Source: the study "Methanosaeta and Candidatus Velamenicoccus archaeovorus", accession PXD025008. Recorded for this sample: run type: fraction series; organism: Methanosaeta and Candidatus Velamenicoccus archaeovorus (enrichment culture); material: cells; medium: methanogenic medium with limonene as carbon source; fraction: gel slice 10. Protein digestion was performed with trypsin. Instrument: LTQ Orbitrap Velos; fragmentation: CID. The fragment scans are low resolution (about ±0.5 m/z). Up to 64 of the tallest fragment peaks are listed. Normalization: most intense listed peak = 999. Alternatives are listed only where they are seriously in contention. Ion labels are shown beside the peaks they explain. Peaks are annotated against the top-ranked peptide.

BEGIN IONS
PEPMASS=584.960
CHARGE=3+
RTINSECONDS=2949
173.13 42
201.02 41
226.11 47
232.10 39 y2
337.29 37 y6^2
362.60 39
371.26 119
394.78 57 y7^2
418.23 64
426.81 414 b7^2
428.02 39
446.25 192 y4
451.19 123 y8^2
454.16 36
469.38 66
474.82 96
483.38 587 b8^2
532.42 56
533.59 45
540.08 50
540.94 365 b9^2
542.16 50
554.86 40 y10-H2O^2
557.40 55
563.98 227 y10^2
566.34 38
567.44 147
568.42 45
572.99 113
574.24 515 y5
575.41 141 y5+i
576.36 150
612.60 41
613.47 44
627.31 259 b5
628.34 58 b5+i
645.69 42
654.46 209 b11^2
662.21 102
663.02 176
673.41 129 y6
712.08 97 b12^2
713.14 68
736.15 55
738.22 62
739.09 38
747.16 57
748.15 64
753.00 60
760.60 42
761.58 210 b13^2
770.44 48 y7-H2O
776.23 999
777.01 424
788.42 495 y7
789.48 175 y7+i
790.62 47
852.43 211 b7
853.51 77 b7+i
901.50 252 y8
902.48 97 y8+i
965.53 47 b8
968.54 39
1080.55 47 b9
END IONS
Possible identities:
1) FHLDNPQIDVQDVGR | near certain, 99%
Cleavages seen: 8 of 14
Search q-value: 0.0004